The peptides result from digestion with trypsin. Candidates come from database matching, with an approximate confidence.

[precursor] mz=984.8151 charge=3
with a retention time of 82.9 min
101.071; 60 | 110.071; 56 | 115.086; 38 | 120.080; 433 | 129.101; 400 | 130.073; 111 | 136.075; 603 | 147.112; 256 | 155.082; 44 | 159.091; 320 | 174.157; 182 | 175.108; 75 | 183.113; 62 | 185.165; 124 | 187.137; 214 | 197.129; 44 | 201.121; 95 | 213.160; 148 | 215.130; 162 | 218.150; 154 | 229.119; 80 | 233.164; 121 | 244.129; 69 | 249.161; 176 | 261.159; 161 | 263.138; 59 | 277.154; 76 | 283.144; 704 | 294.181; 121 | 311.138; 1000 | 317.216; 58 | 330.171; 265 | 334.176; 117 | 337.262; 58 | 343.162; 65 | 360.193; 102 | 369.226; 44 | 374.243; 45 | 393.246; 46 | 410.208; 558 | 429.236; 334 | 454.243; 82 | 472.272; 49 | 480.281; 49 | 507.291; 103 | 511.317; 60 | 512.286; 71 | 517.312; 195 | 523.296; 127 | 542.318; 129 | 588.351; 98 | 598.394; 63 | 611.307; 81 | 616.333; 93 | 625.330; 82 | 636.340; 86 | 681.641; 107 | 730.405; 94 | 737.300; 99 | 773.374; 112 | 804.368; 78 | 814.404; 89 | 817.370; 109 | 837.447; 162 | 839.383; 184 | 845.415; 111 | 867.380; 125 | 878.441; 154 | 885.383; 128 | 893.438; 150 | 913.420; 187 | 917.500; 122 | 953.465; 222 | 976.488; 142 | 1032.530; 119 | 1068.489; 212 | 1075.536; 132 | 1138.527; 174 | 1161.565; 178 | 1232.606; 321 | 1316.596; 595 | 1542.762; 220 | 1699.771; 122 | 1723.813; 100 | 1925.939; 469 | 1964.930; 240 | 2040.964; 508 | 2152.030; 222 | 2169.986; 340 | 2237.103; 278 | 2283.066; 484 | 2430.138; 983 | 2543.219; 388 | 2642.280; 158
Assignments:
* 147.11 = y1 +K
* 218.15 = y2 +A
* 517.31 = y4 +WL
* 588.35 = y5 +A
* 917.50 = y8 +ESL
* 1032.53 = y9 +D
* 1161.57 = y10 +E
* 1232.61 = y11 +A
* 1925.94 = y17
* 2040.96 = y18 +N[Deamidated]
* 2169.99 = y19 +E
* 2283.07 = y20 +L
* 2430.14 = y21 +F
* 2543.22 = y22 +I
* 2642.28 = y23 +V
* 311.14 = b2 +FY
* 410.21 = b3 +V
* 523.30 = b4 +I
* 129.10 = y1-H2O
* 201.12 = y2-NH3
* 283.14 = a2
* 185.17 = internal VI-CO
* 213.16 = internal VI
* 233.16 = internal IF-CO
* 244.13 = internal DK
* 261.16 = internal IF
* 263.14 = internal YV
* 374.24 = internal IFL
* 120.08 = F immonium
* 136.08 = Y immonium
* 159.09 = W immonium
Putative peptide: FYVIFLEN[Deamidated]TDYDKAAEDESLAWLAK (possible); else FYVIFLENTDYDKAAEDESLAWLAK at M+1 (unlikely)
Either deamidation, or the instrument picked a heavier isotope.
Neutral mass: 2951.423 Da